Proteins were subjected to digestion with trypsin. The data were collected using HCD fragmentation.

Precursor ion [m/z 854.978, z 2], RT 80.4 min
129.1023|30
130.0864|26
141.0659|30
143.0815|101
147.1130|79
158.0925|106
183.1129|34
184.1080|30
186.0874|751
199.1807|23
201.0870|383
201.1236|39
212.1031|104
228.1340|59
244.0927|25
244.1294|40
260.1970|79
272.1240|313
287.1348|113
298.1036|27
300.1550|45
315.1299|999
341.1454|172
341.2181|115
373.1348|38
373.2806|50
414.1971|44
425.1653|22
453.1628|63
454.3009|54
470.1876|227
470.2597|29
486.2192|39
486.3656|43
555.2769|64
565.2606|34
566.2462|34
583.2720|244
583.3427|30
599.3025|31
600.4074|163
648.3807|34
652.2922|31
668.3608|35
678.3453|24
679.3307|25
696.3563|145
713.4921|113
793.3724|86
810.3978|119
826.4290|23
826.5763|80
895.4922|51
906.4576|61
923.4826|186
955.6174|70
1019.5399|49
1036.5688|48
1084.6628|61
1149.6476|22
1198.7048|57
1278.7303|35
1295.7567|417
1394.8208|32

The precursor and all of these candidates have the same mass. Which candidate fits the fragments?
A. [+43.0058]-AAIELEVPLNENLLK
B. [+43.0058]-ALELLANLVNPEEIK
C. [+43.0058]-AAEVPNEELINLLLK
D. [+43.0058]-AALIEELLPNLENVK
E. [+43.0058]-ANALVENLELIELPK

Best fit: C
The counts of b and y ions that match are 4 for A, 5 for B, 16 for C, 2 for D and 1 for E.

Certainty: confident, 99%
Interpreted peaks: y1-H2O = 129.1023, y1-NH3 = 130.0864, y1 = 147.1130, a2 = 158.0925, internal PN-CO = 184.1080, b2 = 186.0874, internal AE = 201.0870, internal PN = 212.1031, internal IN = 228.1340, internal NE = 244.0927, y2 = 260.1970, a3 = 287.1348, internal AEV = 300.1550, b3 = 315.1299, internal PNE = 341.1454, internal LIN = 341.2181, internal NEE = 373.1348, y3 = 373.2806, b4 = 414.1971, internal LINL = 454.3009, internal PNEE = 470.1876, internal ELIN = 470.2597, internal NEEL = 486.2192, y4 = 486.3656, internal PNEEL = 583.2720, y5 = 600.4074, y11 2+ = 648.3807, internal PNEELI = 696.3563, y6 = 713.4921, y7 = 826.5763, y8 = 955.6174, y9 = 1084.6628, y10 = 1198.7048, y11-NH3 = 1278.7303, y11 = 1295.7567, y12 = 1394.8208